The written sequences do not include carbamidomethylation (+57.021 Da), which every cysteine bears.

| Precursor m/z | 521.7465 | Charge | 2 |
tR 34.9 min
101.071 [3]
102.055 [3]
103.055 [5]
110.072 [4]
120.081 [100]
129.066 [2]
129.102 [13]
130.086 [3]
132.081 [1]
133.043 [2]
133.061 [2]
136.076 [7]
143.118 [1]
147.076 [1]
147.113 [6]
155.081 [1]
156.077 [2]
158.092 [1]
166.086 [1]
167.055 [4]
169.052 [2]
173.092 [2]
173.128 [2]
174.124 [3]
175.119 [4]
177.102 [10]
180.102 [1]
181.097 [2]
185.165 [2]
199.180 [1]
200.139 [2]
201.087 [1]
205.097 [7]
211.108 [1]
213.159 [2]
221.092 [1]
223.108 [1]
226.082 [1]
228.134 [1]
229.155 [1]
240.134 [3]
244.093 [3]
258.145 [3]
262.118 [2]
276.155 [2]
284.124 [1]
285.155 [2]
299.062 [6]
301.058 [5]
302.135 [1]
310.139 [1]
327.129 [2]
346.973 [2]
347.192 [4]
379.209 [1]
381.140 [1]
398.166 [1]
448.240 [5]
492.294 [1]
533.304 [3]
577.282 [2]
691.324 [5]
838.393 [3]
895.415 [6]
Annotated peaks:
y1 +K	147.113
y2 +E	276.155
y3 +A	347.192
y4 +T	448.240
y5 +E	577.282
y6 +N	691.324
y7 +F	838.393
y8 +G	895.415
b2 +FG	205.097
y1-18	129.102
y1-17	130.086
y2-18	258.145
a2	177.102
TA-18 internal	155.081
TA internal	173.092
AE internal	201.087
NE-18 internal	226.082
NE internal	244.093
FN internal	262.118
ETA-18 internal	284.124
ETA internal	302.135
imm. E	102.055
imm. F	120.081
Hits:
* FGFNETAEK (confident)
Modified residues: none
Molecular formula: C47H67N11O16
Calculated monoisotopic mass: 1041.4767 Da
Precursor error: +1.7 ppm
Explained intensity: 67%
Cleavages seen: 8 of 8

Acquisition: Derived from Synechococcus elongatus PCC 7942 = FACHB-805. Conditions of this sample: strain: PCC 7942; material: isolated thylakoid membranes; genotype: wild type; medium: BG11; treatment: growth light (40 µmol photons m-2 s-1); time: 14 days. Digest: trypsin. Instrument = Q Exactive.